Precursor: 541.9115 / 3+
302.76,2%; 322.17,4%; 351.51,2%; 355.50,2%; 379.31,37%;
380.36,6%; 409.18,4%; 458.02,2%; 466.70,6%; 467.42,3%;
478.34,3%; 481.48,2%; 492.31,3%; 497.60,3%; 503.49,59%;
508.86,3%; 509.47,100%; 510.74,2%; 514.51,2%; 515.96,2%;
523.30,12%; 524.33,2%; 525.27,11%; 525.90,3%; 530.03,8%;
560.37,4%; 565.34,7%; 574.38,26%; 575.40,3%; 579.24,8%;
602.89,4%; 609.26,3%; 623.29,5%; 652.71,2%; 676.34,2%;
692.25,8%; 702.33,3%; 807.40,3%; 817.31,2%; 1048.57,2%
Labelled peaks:
322.17	y2+ +FR
379.31	y3+ +G
478.34	y4+ +V
702.33	y6+ +GS(+79.97)
817.31	y7+ +D
466.70	y8++ +D
523.30	y9++ +L
579.24	b5+
807.40	b7+ +LD
623.29	b11++
1048.57	b10-H3PO4+
602.89	b12-H3PO4++
676.34	b13-H3PO4++
509.47	p-H3PO4+++
380.36	y3+ iso1
Rank 1: KIS(+79.97)GILDDGS(+79.97)VGFR (0.99)
Calculated mass: 1622.7107 Da
Error: +1.2 ppm
Backbone bonds with an ion: 7 of 13
Precursor neutral mass: 1622.713 Da
Residues the ladder does not order: K1-I5, G9-S10, F13-R14

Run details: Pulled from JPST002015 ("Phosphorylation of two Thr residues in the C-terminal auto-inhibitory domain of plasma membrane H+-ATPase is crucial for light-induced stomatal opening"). The sample originates from Arabidopsis thaliana. Conditions of this sample: material: guard cell protoplasts; extract: phosphopeptides (HAMMOC enrichment). Peptides were generated by digestion with trypsin. Data were collected on LTQ Orbitrap. Fragment tolerance: 0.5 m/z.